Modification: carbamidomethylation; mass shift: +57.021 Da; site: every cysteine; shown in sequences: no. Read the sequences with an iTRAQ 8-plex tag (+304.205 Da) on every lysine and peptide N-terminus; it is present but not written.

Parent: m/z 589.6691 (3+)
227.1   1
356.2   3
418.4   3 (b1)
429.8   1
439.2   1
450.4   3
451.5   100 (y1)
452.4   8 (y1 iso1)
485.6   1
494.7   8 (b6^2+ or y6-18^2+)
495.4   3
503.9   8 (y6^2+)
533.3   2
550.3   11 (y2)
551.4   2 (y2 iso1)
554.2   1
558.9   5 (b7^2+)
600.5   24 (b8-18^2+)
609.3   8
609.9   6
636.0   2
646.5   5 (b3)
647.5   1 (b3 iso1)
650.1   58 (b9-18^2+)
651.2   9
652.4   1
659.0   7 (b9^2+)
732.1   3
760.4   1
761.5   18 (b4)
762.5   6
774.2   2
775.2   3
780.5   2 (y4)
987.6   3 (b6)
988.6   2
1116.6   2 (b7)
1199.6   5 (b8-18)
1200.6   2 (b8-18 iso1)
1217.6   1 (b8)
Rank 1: IDIDPEETVK
Est. probability: 0.99
Molecular formula: C64[13C]14H131N17[15N]2O26 | Precursor mass error: -3.9 ppm | Explained intensity: 82% | Cleavages seen: 7 of 9 | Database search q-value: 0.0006 | Protein: UV excision repair protein RAD23 homolog B (Rad23b, Q4KMA2) | Residues: 15-24 | Measured neutral mass: 1765.985 Da | Stretches of unproven order: D2-I3, P5-E6

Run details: The material is from Rattus rattus. The sample: material: INS-1E insulinoma cells; strain: INS-1E. Proteins were proteolysed with trypsin. Precursors were fragmented using CID; instrument: LTQ Orbitrap Velos. Fragment tolerance: 0.5 m/z.